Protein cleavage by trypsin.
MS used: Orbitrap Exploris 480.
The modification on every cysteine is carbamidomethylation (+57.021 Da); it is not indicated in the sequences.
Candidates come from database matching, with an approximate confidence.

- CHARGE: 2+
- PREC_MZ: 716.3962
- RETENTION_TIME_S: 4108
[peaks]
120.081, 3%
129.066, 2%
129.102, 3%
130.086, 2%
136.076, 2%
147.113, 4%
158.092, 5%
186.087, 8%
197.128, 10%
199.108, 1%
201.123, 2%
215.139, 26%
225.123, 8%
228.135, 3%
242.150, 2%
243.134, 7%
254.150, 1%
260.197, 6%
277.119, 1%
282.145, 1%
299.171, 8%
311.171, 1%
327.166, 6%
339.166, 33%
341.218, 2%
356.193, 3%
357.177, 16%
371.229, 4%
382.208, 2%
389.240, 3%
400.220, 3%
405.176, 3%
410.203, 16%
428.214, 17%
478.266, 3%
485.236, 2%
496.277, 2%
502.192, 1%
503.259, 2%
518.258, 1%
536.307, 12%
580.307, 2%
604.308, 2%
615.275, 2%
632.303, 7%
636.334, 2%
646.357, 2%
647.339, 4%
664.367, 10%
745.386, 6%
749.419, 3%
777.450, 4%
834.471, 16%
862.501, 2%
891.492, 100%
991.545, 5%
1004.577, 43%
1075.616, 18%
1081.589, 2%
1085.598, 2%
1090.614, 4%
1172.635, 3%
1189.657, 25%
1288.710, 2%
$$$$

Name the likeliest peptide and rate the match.
EINALGGIQFELK [99%]

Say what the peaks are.
| m/z | ion |
|---|---|
| 891.492 | y(8) |
| 1004.577 | y(9) |
| 339.166 | b(3)-H2O |
| 215.139 | a(2) |
| 1189.657 | y(11) |
| 1075.616 | y(10) |
| 428.214 | b(4) |
| 834.471 | y(7) |
| 357.177 | b(3) |
| 410.203 | b(4)-H2O |
| 536.307 | y(4) |
| 664.367 | y(5) |
| 225.123 | b(2)-H2O |
| 299.171 | internal INA |
| 186.087 | internal NA |
| 243.134 | b(2) |
| 260.197 | y(2) |
| 158.092 | internal NA-CO |
| 647.339 | y(5)-NH3 |
| 777.450 | y(6) |
| 147.113 | y(1) |
| 371.229 | y(3)-H2O |
| 389.240 | y(3) |
| 400.220 | a(4) |
| 228.135 | internal IN |
| 356.193 | internal NALG |
| 1172.635 | y(11)-NH3 |
| 120.081 | F immonium |
| 129.102 | y(1)-H2O |
| 405.176 | internal QFE |
| 646.357 | y(5)-H2O |
| 242.150 | internal IQ |
| 341.218 | internal LGGI |
| 130.086 | y(1)-NH3 |
| 580.307 | b(6)-H2O |
| 518.258 | internal IQFE |
| 277.119 | internal FE |

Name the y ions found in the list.
y1, y2, y3, y4, y5, y6, y7, y8, y9, y10 and y11.